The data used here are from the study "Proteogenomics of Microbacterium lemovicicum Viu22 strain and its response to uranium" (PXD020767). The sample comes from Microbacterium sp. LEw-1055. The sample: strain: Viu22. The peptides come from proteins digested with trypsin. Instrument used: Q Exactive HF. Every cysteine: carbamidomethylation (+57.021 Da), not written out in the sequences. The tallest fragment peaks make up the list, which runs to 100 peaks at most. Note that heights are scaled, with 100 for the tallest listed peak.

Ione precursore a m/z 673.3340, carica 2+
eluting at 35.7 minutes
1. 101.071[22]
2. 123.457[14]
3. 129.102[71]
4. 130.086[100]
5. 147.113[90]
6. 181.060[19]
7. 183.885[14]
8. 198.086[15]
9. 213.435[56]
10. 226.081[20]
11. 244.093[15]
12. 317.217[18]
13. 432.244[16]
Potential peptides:
1. QDADDQLKDAVK (0.90)
PTMs: none | Error: +1.0 ppm | Share of listed intensity explained: 75% | Bonds covered: 4 of 11 | Observed mass: 1344.653 Da
Marked peaks:
101.071,a1
129.102,y1-H2O
130.086,y1-NH3
147.113,y1
226.081,b2-H2O
244.093,b2
317.217,y3
432.244,y4